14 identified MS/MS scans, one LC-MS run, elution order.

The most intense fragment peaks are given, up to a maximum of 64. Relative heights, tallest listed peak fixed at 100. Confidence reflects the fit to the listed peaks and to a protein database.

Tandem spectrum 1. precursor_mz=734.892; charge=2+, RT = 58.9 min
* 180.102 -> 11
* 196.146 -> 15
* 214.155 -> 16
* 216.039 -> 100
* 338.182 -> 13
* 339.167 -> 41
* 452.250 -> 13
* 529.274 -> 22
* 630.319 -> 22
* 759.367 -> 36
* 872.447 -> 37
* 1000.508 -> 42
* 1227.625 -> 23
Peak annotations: 529.274 -> y5, 630.319 -> y6, 759.367 -> y7, 872.447 -> y8, 1000.508 -> y9, 1227.625 -> y11, 338.182 -> b3-H2O, 339.167 -> b3-NH3, 452.250 -> b4-NH3, 214.155 -> a2
Match: QINLQIETPEAGR (prob. 0.99)
Monoisotopic mass: 1467.7682 Da; Intensity explained: 68%; Bond coverage: 6 of 12; Protein match: RNA-binding protein KhpB (khpB, A0AAX1K0E5)

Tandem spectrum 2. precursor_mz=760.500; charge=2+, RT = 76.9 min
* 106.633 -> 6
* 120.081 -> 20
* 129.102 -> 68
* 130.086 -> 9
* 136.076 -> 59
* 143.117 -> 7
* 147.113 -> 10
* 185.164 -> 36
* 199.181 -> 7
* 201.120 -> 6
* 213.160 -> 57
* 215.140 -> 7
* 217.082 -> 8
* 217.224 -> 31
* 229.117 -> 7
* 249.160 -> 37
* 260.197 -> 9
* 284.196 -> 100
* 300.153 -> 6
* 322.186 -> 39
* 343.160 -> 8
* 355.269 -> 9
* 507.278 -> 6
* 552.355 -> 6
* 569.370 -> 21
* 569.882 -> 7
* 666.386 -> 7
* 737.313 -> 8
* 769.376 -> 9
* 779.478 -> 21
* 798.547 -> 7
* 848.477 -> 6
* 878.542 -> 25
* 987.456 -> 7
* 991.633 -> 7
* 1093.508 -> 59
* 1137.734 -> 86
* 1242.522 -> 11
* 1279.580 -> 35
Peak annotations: 147.113 -> y1, 260.197 -> y2, 798.547 -> y7, 1137.734 -> y10, 569.370 -> y10^2+, 213.160 -> b2, 284.196 -> b3, 129.102 -> y1-H2O, 130.086 -> y1-NH3, 185.164 -> a2, 552.355 -> int PNKLV
Match: VIAVPNKLVNIVIK (prob. 0.90)
Monoisotopic mass: 1518.9861 Da; Intensity explained: 47%; Bond coverage: 6 of 13; Protein match: Leucine--tRNA ligase (leuS, Q8DS85)

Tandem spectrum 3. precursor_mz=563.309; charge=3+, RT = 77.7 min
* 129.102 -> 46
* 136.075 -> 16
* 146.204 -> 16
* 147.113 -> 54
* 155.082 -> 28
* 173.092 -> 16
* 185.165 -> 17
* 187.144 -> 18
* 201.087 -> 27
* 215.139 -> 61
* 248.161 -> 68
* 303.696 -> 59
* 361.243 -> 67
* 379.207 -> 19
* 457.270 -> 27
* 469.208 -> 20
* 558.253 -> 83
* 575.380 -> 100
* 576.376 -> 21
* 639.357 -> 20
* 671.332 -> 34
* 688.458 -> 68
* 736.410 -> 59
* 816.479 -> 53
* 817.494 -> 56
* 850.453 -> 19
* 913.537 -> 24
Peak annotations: 147.113 -> y1, 248.161 -> y2, 361.243 -> y3, 575.380 -> y5, 688.458 -> y6, 817.494 -> y7, 558.253 -> b5, 671.332 -> b6, 129.102 -> y1-H2O, 469.208 -> b4-H2O, 173.092 -> int EA-CO, 187.144 -> int IT-CO, 201.087 -> int EA, 215.139 -> int IT
Match: NDKEAIAEEITILTK (prob. 0.99)
Monoisotopic mass: 1686.9040 Da; Intensity explained: 65%; Bond coverage: 8 of 14; Protein match: Phosphoenolpyruvate carboxylase (ppc, Q8DV10)

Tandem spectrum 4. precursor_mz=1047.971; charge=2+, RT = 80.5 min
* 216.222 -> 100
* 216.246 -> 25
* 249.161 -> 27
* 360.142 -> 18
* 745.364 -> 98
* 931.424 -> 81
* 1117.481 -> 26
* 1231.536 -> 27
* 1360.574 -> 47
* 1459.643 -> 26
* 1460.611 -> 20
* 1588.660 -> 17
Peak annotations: 745.364 -> y5, 931.424 -> y7, 1117.481 -> y9, 1231.536 -> y10, 1360.574 -> y11, 1459.643 -> y12, 1588.660 -> y13, 249.161 -> a2
Match: YLTEEVENADGEPYFYR (prob. 0.90)
Monoisotopic mass: 2093.9218 Da; Intensity explained: 68%; Bond coverage: 7 of 16; Protein match: Tyrosine recombinase XerS (xerS, O69155)

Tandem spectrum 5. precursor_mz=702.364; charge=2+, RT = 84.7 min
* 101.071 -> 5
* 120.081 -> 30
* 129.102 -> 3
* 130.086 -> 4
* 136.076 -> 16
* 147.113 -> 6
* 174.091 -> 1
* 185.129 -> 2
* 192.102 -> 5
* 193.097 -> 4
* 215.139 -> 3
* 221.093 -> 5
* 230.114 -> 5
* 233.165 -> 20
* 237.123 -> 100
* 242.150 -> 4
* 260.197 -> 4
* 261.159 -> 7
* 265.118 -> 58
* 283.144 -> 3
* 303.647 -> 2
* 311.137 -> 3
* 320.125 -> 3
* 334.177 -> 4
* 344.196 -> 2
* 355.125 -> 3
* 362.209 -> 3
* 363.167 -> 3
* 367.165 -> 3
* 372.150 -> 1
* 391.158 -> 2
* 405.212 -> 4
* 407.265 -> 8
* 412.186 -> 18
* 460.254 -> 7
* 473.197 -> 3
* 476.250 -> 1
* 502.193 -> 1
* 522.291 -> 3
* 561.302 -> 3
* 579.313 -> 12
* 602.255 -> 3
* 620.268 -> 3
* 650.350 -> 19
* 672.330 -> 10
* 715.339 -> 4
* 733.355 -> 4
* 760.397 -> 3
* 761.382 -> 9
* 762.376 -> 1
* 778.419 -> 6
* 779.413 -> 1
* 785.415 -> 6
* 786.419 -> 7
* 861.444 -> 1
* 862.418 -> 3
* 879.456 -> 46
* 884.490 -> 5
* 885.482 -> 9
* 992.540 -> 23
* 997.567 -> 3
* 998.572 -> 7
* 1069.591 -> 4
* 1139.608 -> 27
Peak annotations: 147.113 -> y1, 260.197 -> y2, 407.265 -> y3, 522.291 -> y4, 579.313 -> y5, 650.350 -> y6, 879.456 -> y8, 992.540 -> y9, 1139.608 -> y10, 265.118 -> b2, 412.186 -> b3, 129.102 -> y1-H2O, 130.086 -> y1-NH3, 561.302 -> y5-H2O, 760.397 -> y7-H2O, 761.382 -> y7-NH3, 861.444 -> y8-H2O, 237.123 -> a2, 215.139 -> int IT, 230.114 -> int TQ, 233.165 -> int FI-CO, 261.159 -> int FI, 283.144 -> int YF-CO, 311.137 -> int YF, 320.125 -> int GDF, 344.196 -> int FIT-H2O, 362.209 -> int FIT, 372.150 -> int QAGD, 391.158 -> int AGDF, 101.071 -> Imm-Q, 120.081 -> Imm-F, 136.076 -> Imm-Y
Match: TYFITQAGDFIK (prob. 0.99)
Monoisotopic mass: 1402.7133 Da; Intensity explained: 78%; Bond coverage: 9 of 11; Protein match: D-alanine--D-alanine ligase (ddl, P95803)
Another precursor seems to contribute: YGLALVIPDTSPR, charge 2, m/z 701.39; its peaks: 221.093 -> b2, 334.177 -> b3, 405.212 -> b4, 460.254 -> y4, 672.330 -> y6, 785.415 -> y7, 997.567 -> y9

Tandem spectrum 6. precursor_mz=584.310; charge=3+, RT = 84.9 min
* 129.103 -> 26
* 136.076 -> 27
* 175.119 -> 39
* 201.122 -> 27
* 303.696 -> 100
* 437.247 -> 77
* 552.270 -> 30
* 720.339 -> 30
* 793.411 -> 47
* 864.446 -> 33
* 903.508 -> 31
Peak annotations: 175.119 -> y1, 437.247 -> y3, 552.270 -> y4, 793.411 -> y6, 864.446 -> y7, 136.076 -> Imm-Y
Match: KMDLASQLAQIDVYR (prob. 0.90)
Monoisotopic mass: 1749.9084 Da; Intensity explained: 54%; Bond coverage: 5 of 14; Protein match: 3-hydroxy-3-methylglutaryl coenzyme A reductase (IGS65_003485, A0AAX1K533)

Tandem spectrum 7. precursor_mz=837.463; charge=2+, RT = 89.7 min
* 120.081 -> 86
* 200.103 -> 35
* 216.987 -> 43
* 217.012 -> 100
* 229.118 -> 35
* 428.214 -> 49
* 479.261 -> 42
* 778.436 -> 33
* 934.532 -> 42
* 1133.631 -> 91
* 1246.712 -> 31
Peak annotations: 479.261 -> y4, 934.532 -> y9, 1133.631 -> y11, 1246.712 -> y12, 229.118 -> b2, 428.214 -> b4, 200.103 -> int AQ, 120.081 -> Imm-F
Match: LDAQIAQGVVSINAFK (prob. 0.90)
Monoisotopic mass: 1672.9148 Da; Intensity explained: 70%; Bond coverage: 5 of 15; Protein match: Chorismate synthase (aroC, Q8DUW1)

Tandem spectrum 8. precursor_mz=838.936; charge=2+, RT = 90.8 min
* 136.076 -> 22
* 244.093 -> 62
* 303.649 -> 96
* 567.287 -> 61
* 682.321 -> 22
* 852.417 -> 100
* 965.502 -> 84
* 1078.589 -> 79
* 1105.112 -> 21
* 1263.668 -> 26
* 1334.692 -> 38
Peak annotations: 567.287 -> y4, 682.321 -> y5, 852.417 -> y7, 965.502 -> y8, 1078.589 -> y9, 1263.668 -> y11, 1334.692 -> y12, 244.093 -> b3, 136.076 -> Imm-Y
Match: AGDVANALLAVDQYTR (prob. 0.99)
Monoisotopic mass: 1675.8529 Da; Intensity explained: 81%; Bond coverage: 8 of 15; Protein match: Glycerol dehydrogenase (gldA, Q8DVJ3)

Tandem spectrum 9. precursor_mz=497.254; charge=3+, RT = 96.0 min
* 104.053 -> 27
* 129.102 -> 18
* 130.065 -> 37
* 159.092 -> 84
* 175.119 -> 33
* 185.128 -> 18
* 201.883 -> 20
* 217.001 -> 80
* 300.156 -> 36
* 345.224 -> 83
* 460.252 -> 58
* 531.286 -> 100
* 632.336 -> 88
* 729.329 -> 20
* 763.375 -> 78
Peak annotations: 175.119 -> y1, 345.224 -> y3, 460.252 -> y4, 531.286 -> y5, 632.336 -> y6, 763.375 -> y7, 185.128 -> b2, 300.156 -> b3, 104.053 -> Imm-M, 159.092 -> Imm-W
Match: IADIWQMTADAVR (prob. 0.99)
Monoisotopic mass: 1488.7395 Da; Intensity explained: 78%; Bond coverage: 8 of 12; Protein match: Carbamoyl phosphate synthase large chain (carB, Q8DUP3)

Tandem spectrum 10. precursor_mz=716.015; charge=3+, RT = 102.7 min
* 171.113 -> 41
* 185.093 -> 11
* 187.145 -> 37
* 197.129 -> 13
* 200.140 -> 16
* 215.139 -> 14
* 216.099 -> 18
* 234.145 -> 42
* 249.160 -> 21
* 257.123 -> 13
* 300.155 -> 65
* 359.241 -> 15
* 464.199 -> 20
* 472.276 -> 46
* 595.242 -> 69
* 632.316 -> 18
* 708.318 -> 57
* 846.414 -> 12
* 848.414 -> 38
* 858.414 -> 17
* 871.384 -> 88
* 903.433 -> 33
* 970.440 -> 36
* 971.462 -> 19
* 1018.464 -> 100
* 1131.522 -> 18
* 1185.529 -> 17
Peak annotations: 234.145 -> y2, 464.199 -> y4, 595.242 -> y5, 708.318 -> y6, 871.384 -> y7, 970.440 -> y8, 1185.529 -> y10, 848.414 -> b7, 187.145 -> int TL-CO, 197.129 -> int TL-H2O, 215.139 -> int TL, 216.099 -> int SQ, 257.123 -> int QQ
Match: VDQQYTLLSQVYIMDDSK (prob. 0.90)
Monoisotopic mass: 2145.0300 Da; Intensity explained: 52%; Bond coverage: 8 of 17; Protein match: Elongation factor Ts (tsf, Q8DS12)

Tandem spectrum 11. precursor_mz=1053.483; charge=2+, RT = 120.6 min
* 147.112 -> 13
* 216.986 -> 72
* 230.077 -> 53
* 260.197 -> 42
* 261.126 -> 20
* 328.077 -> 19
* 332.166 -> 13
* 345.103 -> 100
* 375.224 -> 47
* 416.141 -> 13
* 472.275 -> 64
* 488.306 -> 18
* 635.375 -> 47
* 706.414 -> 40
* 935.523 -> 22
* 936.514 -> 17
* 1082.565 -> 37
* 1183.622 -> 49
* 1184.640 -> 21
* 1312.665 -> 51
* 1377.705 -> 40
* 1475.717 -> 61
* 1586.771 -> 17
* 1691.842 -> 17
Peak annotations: 147.112 -> y1, 260.197 -> y2, 375.224 -> y3, 488.306 -> y4, 635.375 -> y5, 706.414 -> y6, 935.523 -> y8, 1183.622 -> y10, 1312.665 -> y11, 230.077 -> b2, 345.103 -> b3, 416.141 -> b4, 1586.771 -> y13-NH3, 328.077 -> b3-NH3
Match: DNDASQYETFTQAFIDLK (prob. 0.99)
Monoisotopic mass: 2104.9589 Da; Intensity explained: 59%; Bond coverage: 12 of 17; Protein match: Amino acid ABC transporter substrate-binding protein (IGS65_002410, A0AAX1K3R8)

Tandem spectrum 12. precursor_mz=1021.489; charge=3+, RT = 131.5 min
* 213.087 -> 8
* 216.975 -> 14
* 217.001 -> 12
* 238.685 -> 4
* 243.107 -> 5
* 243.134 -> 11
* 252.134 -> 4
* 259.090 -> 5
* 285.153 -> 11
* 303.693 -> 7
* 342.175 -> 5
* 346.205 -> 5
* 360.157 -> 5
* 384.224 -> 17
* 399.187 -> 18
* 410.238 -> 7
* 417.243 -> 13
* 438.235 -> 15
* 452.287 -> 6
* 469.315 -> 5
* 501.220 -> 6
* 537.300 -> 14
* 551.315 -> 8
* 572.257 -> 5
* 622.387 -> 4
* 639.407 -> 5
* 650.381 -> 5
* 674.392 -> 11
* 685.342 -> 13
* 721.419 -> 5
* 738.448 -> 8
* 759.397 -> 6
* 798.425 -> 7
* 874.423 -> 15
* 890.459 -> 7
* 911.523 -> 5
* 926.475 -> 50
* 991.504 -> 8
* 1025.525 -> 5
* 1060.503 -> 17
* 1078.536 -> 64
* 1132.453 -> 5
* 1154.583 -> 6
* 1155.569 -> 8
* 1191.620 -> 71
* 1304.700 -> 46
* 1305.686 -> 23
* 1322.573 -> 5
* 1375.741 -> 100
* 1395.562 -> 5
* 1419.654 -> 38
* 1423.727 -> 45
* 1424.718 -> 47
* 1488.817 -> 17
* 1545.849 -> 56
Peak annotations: 346.205 -> y3, 417.243 -> y4, 759.397 -> y7, 874.423 -> y8, 1060.503 -> y9, 1419.654 -> y12, 243.134 -> b2, 501.220 -> b4, 685.342 -> b6, 798.425 -> b7, 911.523 -> b8, 1154.583 -> b10
Match: LEEEIALLENQMTEPDFWDDNIAAQK (prob. 0.90)
Monoisotopic mass: 3061.4226 Da; Intensity explained: 16%; Bond coverage: 12 of 25; Protein match: Peptide chain release factor 2 (prfB, A0AAX1K595)

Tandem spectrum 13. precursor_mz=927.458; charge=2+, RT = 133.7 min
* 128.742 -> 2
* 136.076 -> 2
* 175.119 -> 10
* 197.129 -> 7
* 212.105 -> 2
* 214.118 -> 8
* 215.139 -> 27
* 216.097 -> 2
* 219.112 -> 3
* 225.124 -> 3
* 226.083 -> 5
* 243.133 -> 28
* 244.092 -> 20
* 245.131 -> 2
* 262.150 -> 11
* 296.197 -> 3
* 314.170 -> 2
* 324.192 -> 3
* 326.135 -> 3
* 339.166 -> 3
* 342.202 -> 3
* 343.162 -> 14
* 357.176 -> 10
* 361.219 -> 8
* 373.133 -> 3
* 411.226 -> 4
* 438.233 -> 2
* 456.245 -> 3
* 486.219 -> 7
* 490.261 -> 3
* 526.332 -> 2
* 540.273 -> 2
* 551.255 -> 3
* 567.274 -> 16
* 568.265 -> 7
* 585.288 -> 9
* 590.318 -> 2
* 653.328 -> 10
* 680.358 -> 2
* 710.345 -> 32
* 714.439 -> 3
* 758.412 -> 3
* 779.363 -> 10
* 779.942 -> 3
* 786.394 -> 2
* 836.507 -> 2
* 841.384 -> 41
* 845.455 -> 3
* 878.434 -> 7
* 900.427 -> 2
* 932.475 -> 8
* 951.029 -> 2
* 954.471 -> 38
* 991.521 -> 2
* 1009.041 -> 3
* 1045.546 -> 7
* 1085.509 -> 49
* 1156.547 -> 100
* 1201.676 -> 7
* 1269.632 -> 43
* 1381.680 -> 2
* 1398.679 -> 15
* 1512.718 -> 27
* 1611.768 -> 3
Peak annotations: 175.119 -> y1, 262.150 -> y2, 361.219 -> y3, 490.261 -> y4, 653.328 -> y5, 710.345 -> y6, 841.384 -> y7, 954.471 -> y8, 1085.509 -> y9, 1156.547 -> y10, 1269.632 -> y11, 1398.679 -> y12, 1512.718 -> y13, 243.133 -> b2, 342.202 -> b3, 456.245 -> b4, 585.288 -> b5, 225.124 -> b2-H2O, 324.192 -> b3-H2O, 438.233 -> b4-H2O, 567.274 -> b5-H2O, 568.265 -> b5-NH3, 680.358 -> b6-H2O, 215.139 -> a2, 214.118 -> int VN, 216.097 -> int NE-CO, 226.083 -> int NE-H2O, 244.092 -> int NE, 245.131 -> int ML, 314.170 -> int EIA, 339.166 -> int NEI-H2O, 343.162 -> int VNE, 357.176 -> int NEI, 136.076 -> Imm-Y
Match: ELVNEIAMLMGYEVSR (prob. 0.99)
Monoisotopic mass: 1852.9063 Da; Intensity explained: 83%; Bond coverage: 14 of 15; Protein match: Uracil phosphoribosyltransferase (upp, Q8DST6)

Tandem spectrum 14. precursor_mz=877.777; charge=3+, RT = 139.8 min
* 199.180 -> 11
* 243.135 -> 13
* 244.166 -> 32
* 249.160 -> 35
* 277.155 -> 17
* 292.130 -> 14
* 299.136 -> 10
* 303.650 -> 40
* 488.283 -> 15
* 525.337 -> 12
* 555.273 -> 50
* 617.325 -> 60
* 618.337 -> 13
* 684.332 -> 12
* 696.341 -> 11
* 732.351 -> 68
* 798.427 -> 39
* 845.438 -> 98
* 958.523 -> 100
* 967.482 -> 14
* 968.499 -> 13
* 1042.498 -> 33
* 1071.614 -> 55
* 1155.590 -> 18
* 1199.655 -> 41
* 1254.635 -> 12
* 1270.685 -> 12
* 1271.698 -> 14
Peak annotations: 488.283 -> y4, 617.325 -> y5, 732.351 -> y6, 845.438 -> y7, 958.523 -> y8, 1071.614 -> y9, 1199.655 -> y10, 1270.685 -> y11, 968.499 -> y17^2+, 277.155 -> b2, 696.341 -> b5, 249.160 -> a2, 243.135 -> int LE, 292.130 -> int YQ, 1271.698 -> y11 iso1
Match: IYQQYFM[+15.9949]VSNAAQLLIDEALER (prob. 0.90)
Monoisotopic mass: 2630.3050 Da; Intensity explained: 66%; Bond coverage: 10 of 21; Protein match: Alpha-1,4 glucan phosphorylase (glgP, A0AAX1K2T9)

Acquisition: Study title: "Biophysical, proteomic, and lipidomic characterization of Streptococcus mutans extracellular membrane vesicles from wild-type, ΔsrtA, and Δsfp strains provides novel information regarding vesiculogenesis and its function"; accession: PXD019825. Species of origin: Streptococcus mutans serotype C. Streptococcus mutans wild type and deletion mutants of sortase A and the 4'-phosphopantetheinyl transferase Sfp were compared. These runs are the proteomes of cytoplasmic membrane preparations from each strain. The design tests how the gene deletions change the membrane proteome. Experimental condition: material: cytoplasmic membrane; medium: Terleckyj defined medium; genotype: sfp deletion. Cleaved with trypsin. Instrument | Q Exactive HF.